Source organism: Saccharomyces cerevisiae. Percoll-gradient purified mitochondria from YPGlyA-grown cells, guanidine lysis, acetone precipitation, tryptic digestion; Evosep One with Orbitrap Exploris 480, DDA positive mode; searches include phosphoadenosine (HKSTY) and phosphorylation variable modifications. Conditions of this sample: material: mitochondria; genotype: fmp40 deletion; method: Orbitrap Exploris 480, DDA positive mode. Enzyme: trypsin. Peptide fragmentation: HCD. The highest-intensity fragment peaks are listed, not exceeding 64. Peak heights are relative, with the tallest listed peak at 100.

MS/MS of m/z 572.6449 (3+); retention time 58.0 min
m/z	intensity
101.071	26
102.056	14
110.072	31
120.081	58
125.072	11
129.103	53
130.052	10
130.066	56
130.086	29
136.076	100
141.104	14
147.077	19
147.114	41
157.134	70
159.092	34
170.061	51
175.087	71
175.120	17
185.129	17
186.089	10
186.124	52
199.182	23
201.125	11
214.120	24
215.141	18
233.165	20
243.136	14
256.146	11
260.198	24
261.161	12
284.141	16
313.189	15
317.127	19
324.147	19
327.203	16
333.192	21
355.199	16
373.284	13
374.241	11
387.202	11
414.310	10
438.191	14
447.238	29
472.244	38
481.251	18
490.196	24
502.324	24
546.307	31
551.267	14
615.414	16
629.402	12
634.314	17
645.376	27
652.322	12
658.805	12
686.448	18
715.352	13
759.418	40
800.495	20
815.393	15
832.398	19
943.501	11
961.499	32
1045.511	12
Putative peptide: WHNITYTNAIEILK
Confidence in the match: 0.99
Modified residues: none | Monoisotopic mass: 1714.9043 Da | Mass error: +5.0 ppm | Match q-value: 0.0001 | Residues the ladder does not order: W1-H2
Annotated peaks: y1 +K (147.114), y2 +L (260.198), y3 +I (373.284), y4 +E (502.324), y5 +I (615.414), y6 +A (686.448), y7 +N (800.495), b2 +WH (324.147), b3 +N (438.191), b4 +I (551.267), b5 +T (652.322), b6 +Y (815.393), y1-H2O (129.103), y1-NH3 (130.086), b5-H2O (634.314), imm. E (102.056), imm. H (110.072), imm. Y (136.076), imm. W (159.092)